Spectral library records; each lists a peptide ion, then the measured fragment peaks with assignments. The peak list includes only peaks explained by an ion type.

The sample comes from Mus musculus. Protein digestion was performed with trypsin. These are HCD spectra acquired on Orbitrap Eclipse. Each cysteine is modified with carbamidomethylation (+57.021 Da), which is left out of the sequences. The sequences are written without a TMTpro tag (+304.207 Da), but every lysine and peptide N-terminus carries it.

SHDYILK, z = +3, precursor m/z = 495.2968
322.670=100 b3^2
564.404=38 y2
451.320=32 y1
265.156=30 b2^2
644.332=23 b3
305.215=19 whole tag
404.202=16 b4^2
136.076=13 imm. Y
392.247=13 b1
110.072=12 imm. H
677.488=10 y3
807.396=7 b4
251.103=5 int DY-CO
529.306=5 b2
256.151=3 b2-H2O^2
364.252=2 a1
840.552=2 y4
313.664=2 b3-H2O^2
253.093=2 int HD
460.743=2 b5^2
779.400=2 a4
501.309=2 a2
955.579=1 y5
279.098=1 int DY
511.295=1 b2-H2O
Match probability: 99%

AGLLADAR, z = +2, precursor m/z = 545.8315
246.156=100 y2
845.506=40 b6
175.119=12 y1
659.442=11 b4
376.252=7 b1
730.479=6 b5
229.130=6 y2-NH3
433.274=5 b2
715.411=4 y7
158.093=4 y1-NH3
305.215=4 whole tag
518.363=3 a3
344.157=2 y3-NH3
348.257=2 a1
361.183=2 y3
536.826=2 precursor-H2O^2
631.447=1 a4
415.194=1 y4-NH3
Match probability: 99%